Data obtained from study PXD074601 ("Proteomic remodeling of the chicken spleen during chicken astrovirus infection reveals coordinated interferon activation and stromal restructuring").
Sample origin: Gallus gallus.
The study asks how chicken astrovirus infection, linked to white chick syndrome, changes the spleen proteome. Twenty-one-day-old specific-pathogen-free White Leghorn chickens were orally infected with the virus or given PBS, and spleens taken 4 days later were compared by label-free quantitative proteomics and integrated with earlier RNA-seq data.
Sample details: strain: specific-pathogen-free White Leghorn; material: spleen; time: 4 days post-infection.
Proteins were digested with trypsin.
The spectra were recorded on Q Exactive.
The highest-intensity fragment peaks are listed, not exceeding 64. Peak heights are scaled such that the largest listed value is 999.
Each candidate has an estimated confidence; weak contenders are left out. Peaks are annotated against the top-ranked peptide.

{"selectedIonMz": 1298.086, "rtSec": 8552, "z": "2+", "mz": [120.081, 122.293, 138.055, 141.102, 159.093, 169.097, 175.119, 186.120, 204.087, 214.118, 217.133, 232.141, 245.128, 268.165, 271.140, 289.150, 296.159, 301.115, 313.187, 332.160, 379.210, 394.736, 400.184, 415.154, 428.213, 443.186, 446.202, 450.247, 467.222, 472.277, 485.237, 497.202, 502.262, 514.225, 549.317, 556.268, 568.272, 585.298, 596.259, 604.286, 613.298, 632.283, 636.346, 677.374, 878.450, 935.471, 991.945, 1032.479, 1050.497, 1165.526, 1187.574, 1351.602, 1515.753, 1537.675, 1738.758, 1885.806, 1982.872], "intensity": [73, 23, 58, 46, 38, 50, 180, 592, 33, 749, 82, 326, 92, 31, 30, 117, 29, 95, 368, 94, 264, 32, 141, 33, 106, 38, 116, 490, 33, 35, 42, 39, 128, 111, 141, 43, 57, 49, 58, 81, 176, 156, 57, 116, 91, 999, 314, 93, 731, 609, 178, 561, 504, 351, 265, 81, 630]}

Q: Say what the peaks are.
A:
  120.081 imm(F)
  159.093 imm(W)
  175.119 y1+
  214.118 b2+
  217.133 int PF-CO
  232.141 y2+
  245.128 int PF
  296.159 b3-NH3+
  301.115 int DGQ
  313.187 b3+
  332.160 int PFS
  379.210 y3+
  400.184 int VDGQ
  428.213 b4+
  446.202 int PFSN
  450.247 y4+
  467.222 b5-H2O+
  485.237 b5+
  549.317 y5+
  585.298 a6+
  613.298 b6+
  632.283 int PFSNW
  677.374 y6+
  878.450 y8+
  935.471 y9+
  991.945 y17++
  1032.479 y10-H2O+
  1050.497 y10+
  1165.526 y11+
  1351.602 y12+
  1537.675 y13+
  1738.758 y15+
  1982.872 y17+

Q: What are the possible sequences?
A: NVVDGQPFSNWWDN(deam)GSNQVAFGR, probability 0.99